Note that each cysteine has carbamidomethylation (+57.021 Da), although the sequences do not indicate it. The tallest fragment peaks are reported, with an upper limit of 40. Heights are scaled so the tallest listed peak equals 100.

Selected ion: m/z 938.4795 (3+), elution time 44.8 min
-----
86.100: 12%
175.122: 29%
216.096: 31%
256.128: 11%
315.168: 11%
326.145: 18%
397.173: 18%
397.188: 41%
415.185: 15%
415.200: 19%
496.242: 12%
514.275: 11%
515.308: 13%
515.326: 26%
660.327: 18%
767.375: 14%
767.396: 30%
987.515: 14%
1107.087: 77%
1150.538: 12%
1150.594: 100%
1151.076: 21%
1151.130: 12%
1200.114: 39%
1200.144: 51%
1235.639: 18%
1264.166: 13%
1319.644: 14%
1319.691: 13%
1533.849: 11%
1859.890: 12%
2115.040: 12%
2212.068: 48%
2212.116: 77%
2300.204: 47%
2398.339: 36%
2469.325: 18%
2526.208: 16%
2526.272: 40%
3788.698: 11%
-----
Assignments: y1 (175.122); b3 (216.096); int. SPA (256.128); int. GAVS (315.168); b5-H2O (326.145); b6-H2O (397.188); int. VDEA (415.185); b6 (415.200); b7-H2O (496.242); y4 (515.326); y11(2+) (660.327); y13(2+) (767.396); y17(2+) (987.515); y20(2+) (1107.087); y21(2+) (1150.594); y22(2+) (1200.144); y23(2+) (1235.639); y24(2+) (1264.166); y11 (1319.691); y21 (2300.204)
Hits:
- TGGAGAVSPAALVIDVDEAGFERDVLQR (90%)
Formula: C121H197N35O42; Monoisotopic mass: 2812.4355 Da; Explained intensity: 57%; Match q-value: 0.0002; Precursor neutral mass: 2812.417 Da; Residues whose order the peaks leave open: T1-G3, P9-A11, L12-D15, V16-D17, E18-D24, V25-Q27

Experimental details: The material is from Streptomyces globisporus. Sample conditions: material: mycelium; setting: rhizosphere isolate of wild medicinal plants; medium: ISP-4 broth; time: 3 days growth; extract: intracellular proteins, tryptic digest. Digest: trypsin. Instrument for these spectra: TripleTOF 5600.